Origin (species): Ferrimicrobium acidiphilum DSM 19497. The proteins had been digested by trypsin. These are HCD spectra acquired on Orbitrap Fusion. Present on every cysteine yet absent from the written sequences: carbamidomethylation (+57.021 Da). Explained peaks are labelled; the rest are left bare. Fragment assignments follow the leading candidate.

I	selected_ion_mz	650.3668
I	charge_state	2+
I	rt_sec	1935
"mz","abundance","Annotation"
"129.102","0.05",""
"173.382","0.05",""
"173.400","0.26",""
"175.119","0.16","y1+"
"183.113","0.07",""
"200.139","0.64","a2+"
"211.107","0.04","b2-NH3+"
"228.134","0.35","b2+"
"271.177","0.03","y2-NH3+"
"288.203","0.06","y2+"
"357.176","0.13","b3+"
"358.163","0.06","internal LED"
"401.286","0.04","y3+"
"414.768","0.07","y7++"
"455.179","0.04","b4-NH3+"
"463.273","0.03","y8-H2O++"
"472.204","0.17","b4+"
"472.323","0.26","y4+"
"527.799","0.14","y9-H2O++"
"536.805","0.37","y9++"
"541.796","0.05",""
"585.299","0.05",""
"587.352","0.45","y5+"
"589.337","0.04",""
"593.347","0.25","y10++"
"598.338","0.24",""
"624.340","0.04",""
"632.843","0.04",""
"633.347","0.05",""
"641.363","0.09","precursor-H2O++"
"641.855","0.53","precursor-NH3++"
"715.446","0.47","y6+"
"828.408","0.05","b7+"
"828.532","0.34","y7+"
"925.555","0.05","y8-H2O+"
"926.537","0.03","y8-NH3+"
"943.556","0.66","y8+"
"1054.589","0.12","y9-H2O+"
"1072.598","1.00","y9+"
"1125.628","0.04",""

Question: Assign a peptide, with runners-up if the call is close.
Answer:
1. NLEDLKDAIIR (0.99)

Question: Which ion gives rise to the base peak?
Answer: You are looking at y9+ at m/z 1072.598, which corresponds to the last 9 residues (EDLKDAIIR), charge 1+.

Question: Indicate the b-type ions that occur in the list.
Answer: b2, b3, b4 and b7.

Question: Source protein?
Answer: Pyruvate dehydrogenase E1 component (aceE, A0A0D8FY29), residues 764 to 774.